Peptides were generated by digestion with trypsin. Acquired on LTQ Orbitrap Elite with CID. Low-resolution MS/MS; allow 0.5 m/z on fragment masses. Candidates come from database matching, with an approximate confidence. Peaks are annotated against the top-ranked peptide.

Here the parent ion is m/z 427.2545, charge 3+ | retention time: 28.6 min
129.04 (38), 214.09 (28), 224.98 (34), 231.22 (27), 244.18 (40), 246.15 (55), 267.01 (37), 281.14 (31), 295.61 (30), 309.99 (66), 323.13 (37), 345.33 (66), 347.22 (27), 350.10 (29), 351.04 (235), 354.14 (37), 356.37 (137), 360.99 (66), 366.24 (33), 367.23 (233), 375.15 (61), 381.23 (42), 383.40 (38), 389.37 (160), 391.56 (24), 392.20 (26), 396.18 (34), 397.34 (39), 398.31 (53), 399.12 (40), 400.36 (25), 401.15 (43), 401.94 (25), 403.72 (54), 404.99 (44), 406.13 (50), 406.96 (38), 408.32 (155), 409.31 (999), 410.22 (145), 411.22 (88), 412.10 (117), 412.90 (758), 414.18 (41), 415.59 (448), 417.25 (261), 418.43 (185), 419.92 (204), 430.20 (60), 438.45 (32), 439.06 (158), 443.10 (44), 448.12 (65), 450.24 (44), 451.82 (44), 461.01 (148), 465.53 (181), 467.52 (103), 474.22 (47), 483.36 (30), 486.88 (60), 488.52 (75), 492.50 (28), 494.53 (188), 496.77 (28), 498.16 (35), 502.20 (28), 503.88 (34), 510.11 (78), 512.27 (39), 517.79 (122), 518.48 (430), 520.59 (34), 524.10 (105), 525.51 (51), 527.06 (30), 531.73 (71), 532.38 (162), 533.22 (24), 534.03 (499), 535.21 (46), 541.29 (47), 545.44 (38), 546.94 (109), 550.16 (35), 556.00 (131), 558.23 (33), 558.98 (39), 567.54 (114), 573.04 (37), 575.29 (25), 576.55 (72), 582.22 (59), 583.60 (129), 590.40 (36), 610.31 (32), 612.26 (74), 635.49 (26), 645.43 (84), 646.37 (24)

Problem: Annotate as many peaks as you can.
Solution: 347.22 = y3 +LSK; 461.01 = y4 +N; 532.38 = y5 +A; 645.43 = y6 +L; 415.59 = y7(2+) +K(+57.02); 465.53 = y8(2+) +V; 534.03 = y9(2+) +H; 356.37 = y9(3+); 583.60 = y10(2+) +V; 389.37 = y10(3+); 408.32 = y11(3+) +G; 214.09 = b3 +GGV; 351.04 = b4 +H; 467.52 = b9(2+); 524.10 = b10(2+) +L; 567.54 = b11(2+) +S; 533.22 = y5 iso1; 646.37 = y6 iso1

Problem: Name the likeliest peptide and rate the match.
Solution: GGVHVK(+57.02)LANLSK [highly likely, 90%]